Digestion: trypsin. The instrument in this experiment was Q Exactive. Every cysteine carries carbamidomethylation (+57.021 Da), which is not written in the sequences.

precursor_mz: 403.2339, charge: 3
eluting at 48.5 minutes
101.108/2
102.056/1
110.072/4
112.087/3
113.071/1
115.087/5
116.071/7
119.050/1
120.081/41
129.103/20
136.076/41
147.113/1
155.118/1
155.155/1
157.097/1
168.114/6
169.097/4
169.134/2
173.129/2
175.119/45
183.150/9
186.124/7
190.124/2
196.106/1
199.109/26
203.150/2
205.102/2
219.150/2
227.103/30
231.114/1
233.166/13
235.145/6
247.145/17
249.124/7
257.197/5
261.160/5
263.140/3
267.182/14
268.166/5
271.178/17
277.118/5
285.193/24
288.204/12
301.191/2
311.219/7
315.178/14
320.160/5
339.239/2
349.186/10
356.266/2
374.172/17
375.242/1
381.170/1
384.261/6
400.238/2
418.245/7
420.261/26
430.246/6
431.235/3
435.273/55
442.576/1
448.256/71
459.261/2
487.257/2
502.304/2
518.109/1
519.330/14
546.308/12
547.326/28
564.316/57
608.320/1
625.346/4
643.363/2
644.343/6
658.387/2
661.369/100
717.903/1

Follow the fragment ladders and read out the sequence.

Precursor: m/z 403.2339; charge: 3+; neutral mass: 1206.680 Da.

Take water plus a proton (19.018) as the start and read the y series from the C-terminus:
y1 175.119: +156.101 = R
y2 288.204: +113.085 = L/I
y3 435.273: +147.069 = F
y4 564.316: +129.043 = E
y5 661.369: +97.053 = P
MH+ exceeds the last y ion by 546.32, corresponding to an open gap

b series | from N-terminus | start H+ (1.007):
b2 186.124: +185.117 = possibly G + K (order not shown)
b3 285.193: +99.069 = V
b4 448.256: +163.063 = Y
b5 547.326: +99.070 = V

These singly charged ions give only part of the sequence: <185.117>VYVPEFLR. Read L as L or I.

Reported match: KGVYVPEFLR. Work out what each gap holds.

The gap of 185.117 is KG, calculated 185.116.
The whole peptide comes to 1206.676 Da, against 1206.680 measured.

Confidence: confident
Peak assignments:
  101.108 a1
  102.056 E immonium
  112.087 R-NH3 immonium
  120.081 F immonium
  129.103 internal GV-CO
  136.076 Y immonium
  157.097 internal GV
  168.114 b2-H2O
  169.097 b2-NH3
  175.119 y1
  186.124 b2
  199.109 internal PE-CO
  227.103 internal PE
  233.166 internal FL-CO
  235.145 internal VY-CO
  249.124 internal EF-CO
  257.197 a3
  261.160 internal FL
  263.140 internal VY
  267.182 b3-H2O
  268.166 b3-NH3
  271.178 y2-NH3
  277.118 internal EF
  285.193 b3
  288.204 y2
  320.160 internal GVY
  374.172 internal PEF
  418.245 y3-NH3
  420.261 a4
  430.246 b4-H2O
  431.235 b4-NH3
  435.273 y3
  448.256 b4
  459.261 internal VYVP
  487.257 internal PEFL
  519.330 a5
  546.308 y4-H2O
  547.326 b5
  564.316 y4
  643.363 y5-H2O
  644.343 y5-NH3
  661.369 y5